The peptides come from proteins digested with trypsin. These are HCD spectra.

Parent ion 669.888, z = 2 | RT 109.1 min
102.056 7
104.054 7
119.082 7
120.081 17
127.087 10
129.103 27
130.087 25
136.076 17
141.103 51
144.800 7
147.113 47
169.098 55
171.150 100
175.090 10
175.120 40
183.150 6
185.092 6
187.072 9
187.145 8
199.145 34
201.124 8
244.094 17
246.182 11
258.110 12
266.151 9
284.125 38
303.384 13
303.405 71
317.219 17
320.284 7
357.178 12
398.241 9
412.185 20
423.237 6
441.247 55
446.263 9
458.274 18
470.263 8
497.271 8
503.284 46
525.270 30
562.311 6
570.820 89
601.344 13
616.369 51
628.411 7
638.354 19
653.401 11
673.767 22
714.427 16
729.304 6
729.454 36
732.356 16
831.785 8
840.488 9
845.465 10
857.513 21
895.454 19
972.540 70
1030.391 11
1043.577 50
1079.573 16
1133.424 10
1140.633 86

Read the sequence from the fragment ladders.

The precursor ion (m/z 669.888, charge 2+) has a neutral mass of 1337.761 Da.

y ladder as read from the C-terminus, with water plus a proton (19.018) as the base:
y1 147.113: +128.095 = K
y2 246.182: +99.069 = V
y3 317.219: +71.037 = A
y4 446.263: +129.044 = E
y5 503.284: +57.021 = G
y6 616.369: +113.085 = L/I
y7 729.454: +113.085 = L/I
y8 857.513: +128.059 = Q
y9 972.540: +115.027 = D
y10 1043.577: +71.037 = A
y11 1140.633: +97.056 = P
What is left from the last y ion to MH+: 198.14 = a gap consistent with V + V

Together the steps give {198.14}PADQLLGEAVK, with each open stretch written as its mass. Each L may be isoleucine.

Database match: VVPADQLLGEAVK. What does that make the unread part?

Gap 198.14 -> VV (198.137)
Its calculated mass is 1337.755 Da, and the precursor gives 1337.761.

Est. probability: 99%
Peak labels:
147.113 y1
246.182 y2
317.219 y3
446.263 y4
503.284 y5
616.369 y6
729.454 y7
857.513 y8
972.540 y9
1043.577 y10
1140.633 y11
570.820 y11++
199.145 b2
129.103 y1-H2O
130.087 y1-NH3
840.488 y8-NH3
562.311 y11-NH3++
171.150 a2
141.103 internal PA-CO
169.098 internal PA
187.072 internal AD
244.094 internal DQ
258.110 internal GEA
284.125 internal PAD
357.178 internal DQL
412.185 internal PADQ
470.263 internal DQLL
525.270 internal PADQL
638.354 internal PADQLL
102.056 imm. E